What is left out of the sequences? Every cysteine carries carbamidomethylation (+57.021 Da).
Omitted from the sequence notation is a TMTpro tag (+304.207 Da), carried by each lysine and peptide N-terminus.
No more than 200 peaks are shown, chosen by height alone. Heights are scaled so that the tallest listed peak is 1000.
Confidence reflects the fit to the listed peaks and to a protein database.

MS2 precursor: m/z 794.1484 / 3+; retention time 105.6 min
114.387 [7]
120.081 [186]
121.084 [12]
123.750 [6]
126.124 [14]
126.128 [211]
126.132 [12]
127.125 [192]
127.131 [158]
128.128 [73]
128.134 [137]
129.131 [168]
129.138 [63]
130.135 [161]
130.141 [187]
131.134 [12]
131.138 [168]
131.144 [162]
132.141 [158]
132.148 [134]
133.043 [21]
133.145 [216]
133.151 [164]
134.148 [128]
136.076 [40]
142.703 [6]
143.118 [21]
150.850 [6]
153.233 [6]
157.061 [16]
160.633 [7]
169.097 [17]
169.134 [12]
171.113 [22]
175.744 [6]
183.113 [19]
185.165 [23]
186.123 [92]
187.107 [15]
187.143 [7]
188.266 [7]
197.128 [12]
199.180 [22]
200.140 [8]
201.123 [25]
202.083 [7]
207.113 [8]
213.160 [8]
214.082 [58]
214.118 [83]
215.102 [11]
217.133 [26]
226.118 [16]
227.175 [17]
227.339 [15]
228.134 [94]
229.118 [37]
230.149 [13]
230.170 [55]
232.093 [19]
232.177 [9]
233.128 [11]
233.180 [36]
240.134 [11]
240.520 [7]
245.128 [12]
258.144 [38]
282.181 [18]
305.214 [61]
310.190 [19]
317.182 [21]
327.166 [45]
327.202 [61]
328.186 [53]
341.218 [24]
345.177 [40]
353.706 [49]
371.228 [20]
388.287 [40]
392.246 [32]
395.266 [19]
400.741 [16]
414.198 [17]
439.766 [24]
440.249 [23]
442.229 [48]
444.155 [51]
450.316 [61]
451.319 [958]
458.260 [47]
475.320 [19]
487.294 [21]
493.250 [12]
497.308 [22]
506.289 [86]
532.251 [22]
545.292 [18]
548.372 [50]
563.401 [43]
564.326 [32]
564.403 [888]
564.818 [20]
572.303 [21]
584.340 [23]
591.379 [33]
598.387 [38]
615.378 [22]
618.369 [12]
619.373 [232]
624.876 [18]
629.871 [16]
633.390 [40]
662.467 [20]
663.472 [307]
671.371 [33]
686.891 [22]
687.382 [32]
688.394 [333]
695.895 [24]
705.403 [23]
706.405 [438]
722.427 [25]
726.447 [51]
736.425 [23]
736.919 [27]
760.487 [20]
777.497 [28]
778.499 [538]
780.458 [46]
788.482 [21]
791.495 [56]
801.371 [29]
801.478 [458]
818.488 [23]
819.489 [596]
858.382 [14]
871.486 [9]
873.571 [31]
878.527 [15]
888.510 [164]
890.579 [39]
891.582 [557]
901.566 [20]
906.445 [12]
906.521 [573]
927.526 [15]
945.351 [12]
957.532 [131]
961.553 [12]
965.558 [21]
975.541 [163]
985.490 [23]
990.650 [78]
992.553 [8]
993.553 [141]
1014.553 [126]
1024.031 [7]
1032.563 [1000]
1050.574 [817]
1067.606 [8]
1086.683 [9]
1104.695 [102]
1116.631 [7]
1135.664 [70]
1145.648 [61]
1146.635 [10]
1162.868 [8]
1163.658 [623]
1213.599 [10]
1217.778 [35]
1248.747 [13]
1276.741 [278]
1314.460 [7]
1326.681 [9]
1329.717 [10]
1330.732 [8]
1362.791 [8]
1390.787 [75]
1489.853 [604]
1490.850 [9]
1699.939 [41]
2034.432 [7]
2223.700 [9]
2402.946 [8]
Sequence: SNLSLSSGLLNVLDVLK
Reliability: firm, 99%
Could also be: nothing close
Mods: only the fixed ones; Chemical formula: C94[13C]14H188N22[15N]4O32; Precursor mass error: -0.0 ppm; Bond coverage: 16 of 16; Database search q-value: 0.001; Protein: Guanine deaminase (Gda, Q9WTT6); Residues: 304-320; Measured neutral mass: 2379.423 Da
Peak identities:
| m/z | ion |
|---|---|
| 126.124 | tag reporter |
| 126.128 | tag reporter |
| 126.132 | tag reporter |
| 127.125 | tag reporter |
| 127.131 | tag reporter |
| 128.128 | tag reporter |
| 128.134 | tag reporter |
| 129.131 | tag reporter |
| 129.138 | tag reporter |
| 130.135 | tag reporter |
| 130.141 | tag reporter |
| 131.134 | tag reporter |
| 131.138 | tag reporter |
| 131.144 | tag reporter |
| 132.141 | tag reporter |
| 132.148 | tag reporter |
| 133.145 | tag reporter |
| 133.151 | tag reporter |
| 134.148 | tag reporter |
| 143.118 | int GL-CO |
| 171.113 | int GL |
| 183.113 | int LS-H2O |
| 185.165 | int VL-CO |
| 186.123 | int NV-CO |
| 187.107 | int DV-CO |
| 199.180 | int LL-CO |
| 200.140 | int NL-CO |
| 201.123 | int LS |
| 213.160 | int VL |
| 214.082 | int SSG-H2O |
| 214.118 | int NV |
| 215.102 | int DV |
| 227.175 | int LL |
| 228.134 | int NL |
| 229.118 | int LD |
| 232.093 | int SSG |
| 240.134 | int SGL-H2O |
| 258.144 | int SGL |
| 305.214 | cleaved tag |
| 327.202 | int LNV |
| 328.186 | int VLD |
| 341.218 | int LLN |
| 345.177 | int LSSG |
| 371.228 | int SGLL |
| 392.246 | b1 |
| 442.229 | int NVLD |
| 451.319 | y1 |
| 506.289 | b2 |
| 564.403 | y2 |
| 591.379 | a3 |
| 619.373 | b3 |
| 663.472 | y3 |
| 688.394 | b4-H2O |
| 706.405 | b4 |
| 760.487 | y4-H2O |
| 778.499 | y4 |
| 791.495 | a5 |
| 801.478 | b5-H2O |
| 819.489 | b5 |
| 873.571 | y5-H2O |
| 878.527 | a6 |
| 888.510 | b6-H2O |
| 891.582 | y5 |
| 906.521 | b6 |
| 965.558 | a7 |
| 975.541 | b7-H2O |
| 990.650 | y6 |
| 993.553 | b7 |
| 1032.563 | b8-H2O |
| 1050.574 | b8 |
| 1086.683 | y7-H2O |
| 1104.695 | y7 |
| 1135.664 | a9 |
| 1145.648 | b9-H2O |
| 1146.635 | b9-NH3 |
| 1163.658 | b9 |
| 1217.778 | y8 |
| 1248.747 | a10 |
| 1276.741 | b10 |
| 1362.791 | a11 |
| 1390.787 | b11 |
| 1489.853 | b12 |
| 1490.850 | b12 13C |
| 1699.939 | b14-H2O |

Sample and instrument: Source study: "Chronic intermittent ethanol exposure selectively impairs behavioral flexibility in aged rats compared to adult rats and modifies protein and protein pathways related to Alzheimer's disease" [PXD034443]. The material is from Rattus norvegicus. The sample: material: hippocampus; time: young adult (8 weeks old at start); tmt mix: ethanol gavage and water gavage rats; fraction: 21. Protease: trypsin. MS used: Q Exactive HF.